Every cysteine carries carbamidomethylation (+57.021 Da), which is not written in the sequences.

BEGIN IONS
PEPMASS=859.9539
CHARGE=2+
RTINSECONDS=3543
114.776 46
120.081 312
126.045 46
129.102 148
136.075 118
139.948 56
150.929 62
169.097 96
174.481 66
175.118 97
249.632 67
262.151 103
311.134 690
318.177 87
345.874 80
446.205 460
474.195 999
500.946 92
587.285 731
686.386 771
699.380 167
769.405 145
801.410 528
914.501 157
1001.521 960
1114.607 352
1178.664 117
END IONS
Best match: (+42.01)-TANYLISIDPVDLSR
Match confidence: 99%
PTMs: acetylation on the N-terminus; Formula: C76H123N19O26; Monoisotopic mass: 1717.8887 Da; Precursor error: +2.7 ppm; Protein: Tubby-related protein 3 (TULP3, O75386); Residues: 246-260; Species: Homo sapiens; Order not shown by the fragments: T1-L5, P10-L13
Fragment annotation: b4-H2O = 474.20, y9 = 1001.52, y6 = 686.39, b5-H2O = 587.29, b3-H2O = 311.13, y7 = 801.41, y10 = 1114.61, y8 = 914.50, imm(Y) = 136.08, y2 = 262.15, y1 = 175.12

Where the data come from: Organism(s): Homo sapiens. Enzyme used for proteolysis: trypsin. The data were collected using HCD fragmentation.